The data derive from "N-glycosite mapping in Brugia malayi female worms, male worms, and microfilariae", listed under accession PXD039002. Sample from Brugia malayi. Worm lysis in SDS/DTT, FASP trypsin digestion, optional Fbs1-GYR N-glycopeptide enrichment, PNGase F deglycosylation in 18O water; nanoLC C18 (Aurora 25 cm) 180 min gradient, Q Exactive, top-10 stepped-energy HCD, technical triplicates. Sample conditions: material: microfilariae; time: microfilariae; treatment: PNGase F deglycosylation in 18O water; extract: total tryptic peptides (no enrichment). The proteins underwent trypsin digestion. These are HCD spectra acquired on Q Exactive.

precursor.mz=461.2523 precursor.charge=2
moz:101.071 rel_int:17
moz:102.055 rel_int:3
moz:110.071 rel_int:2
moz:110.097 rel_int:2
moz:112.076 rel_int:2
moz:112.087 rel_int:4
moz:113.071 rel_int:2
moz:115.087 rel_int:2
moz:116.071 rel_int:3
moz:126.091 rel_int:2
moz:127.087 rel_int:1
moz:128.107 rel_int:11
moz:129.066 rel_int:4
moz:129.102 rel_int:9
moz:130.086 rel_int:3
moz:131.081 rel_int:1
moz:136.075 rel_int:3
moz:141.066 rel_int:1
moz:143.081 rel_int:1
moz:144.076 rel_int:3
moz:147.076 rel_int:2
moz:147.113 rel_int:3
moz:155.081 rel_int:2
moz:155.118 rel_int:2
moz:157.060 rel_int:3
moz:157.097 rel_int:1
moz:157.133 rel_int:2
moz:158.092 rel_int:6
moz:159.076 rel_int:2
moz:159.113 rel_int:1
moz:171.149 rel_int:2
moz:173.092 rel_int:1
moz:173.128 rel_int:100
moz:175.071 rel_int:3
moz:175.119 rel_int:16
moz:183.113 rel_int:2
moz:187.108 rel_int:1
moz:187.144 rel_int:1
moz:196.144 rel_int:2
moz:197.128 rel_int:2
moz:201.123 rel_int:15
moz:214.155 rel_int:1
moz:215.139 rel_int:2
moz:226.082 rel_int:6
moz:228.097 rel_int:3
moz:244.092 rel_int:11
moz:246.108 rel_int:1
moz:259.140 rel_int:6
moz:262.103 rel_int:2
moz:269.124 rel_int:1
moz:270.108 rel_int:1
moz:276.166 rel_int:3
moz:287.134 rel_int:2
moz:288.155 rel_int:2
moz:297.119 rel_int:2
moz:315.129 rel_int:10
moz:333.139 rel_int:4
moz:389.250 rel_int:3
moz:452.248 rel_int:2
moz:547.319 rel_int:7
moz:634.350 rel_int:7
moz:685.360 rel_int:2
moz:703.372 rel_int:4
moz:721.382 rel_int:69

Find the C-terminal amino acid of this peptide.
R = arginine.

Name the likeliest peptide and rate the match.
- TVSSSAITR 99%

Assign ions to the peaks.
173.128 -> a2, 721.382 -> y7, 175.119 -> y1, 201.123 -> b2, 244.092 -> int(SSS-18), 547.319 -> y5, 634.350 -> y6, 259.140 -> y2-17, 158.092 -> y1-17, 112.087 -> immonium R-17, 333.139 -> int(SSSA), 703.372 -> y7-18, 175.071 -> int(SS), 276.166 -> y2, 389.250 -> y3, 157.060 -> int(SS-18), 228.097 -> int(SSA-18), 215.139 -> int(IT), 159.076 -> int(SA), 147.076 -> int(SS-28), 452.248 -> p-18(2+), 197.128 -> int(IT-18), 262.103 -> int(SSS), 288.155 -> b3, 183.113 -> b2-18, 187.108 -> int(VS), 141.066 -> int(SA-18), 246.108 -> int(SSA), 187.144 -> int(IT-28), 131.081 -> int(SA-28), 159.113 -> int(VS-28)